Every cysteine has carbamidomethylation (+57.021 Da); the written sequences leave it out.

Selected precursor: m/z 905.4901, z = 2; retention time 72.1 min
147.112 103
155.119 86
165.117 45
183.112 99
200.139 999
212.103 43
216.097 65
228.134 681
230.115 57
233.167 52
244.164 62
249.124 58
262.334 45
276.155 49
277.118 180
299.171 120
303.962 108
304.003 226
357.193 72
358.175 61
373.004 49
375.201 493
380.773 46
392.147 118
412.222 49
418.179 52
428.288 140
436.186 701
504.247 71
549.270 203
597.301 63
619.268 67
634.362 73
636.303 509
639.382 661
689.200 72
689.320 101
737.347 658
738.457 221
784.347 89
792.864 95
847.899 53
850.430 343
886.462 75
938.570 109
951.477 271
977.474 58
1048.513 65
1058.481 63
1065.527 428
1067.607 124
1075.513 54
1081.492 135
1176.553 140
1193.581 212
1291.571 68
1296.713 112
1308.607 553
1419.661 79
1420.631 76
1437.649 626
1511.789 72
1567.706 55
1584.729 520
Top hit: NLASQTQESIVPNPLAK
Match confidence: confident, 99%
Theoretical neutral mass: 1808.9632 Da; Explained intensity: 29%; Bond coverage: 9 of 16; From protein: Protein OSCP1 (OSCP1, Q29S00); Protein positions: 267-283; Order not fixed by the main ion series: N1-L2, S4-Q5, T6-Q7, S9-I10, P12-N13, P14-A16
Assigned peaks:
m/z 147.11: y1
m/z 428.29: y4
m/z 639.38: y6
m/z 738.46: y7
m/z 938.57: y9
m/z 1067.61: y10
m/z 1296.71: y12
m/z 1511.79: y14
m/z 228.13: b2
m/z 299.17: b3
m/z 597.30: b6-H2O
m/z 200.14: a2
m/z 358.18: int. QTQ
Probably co-isolated: NLFEDQNTLTSICEK/2 at m/z 906.43, with y2 276.16, b3 375.20, y3 436.19, b4 504.25, y4 549.27, b5 619.27, y5 636.30, y6 737.35, y7 850.43, y8 951.48, y9 1065.53, b10 1176.55, y10 1193.58, y11 1308.61, y12 1437.65, y13 1584.73

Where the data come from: The sample under study is from Bos taurus. The sample: material: hypothalamic arcuate nucleus. The proteins had been digested by trypsin. How were the spectra acquired? On Q Exactive HF, using HCD.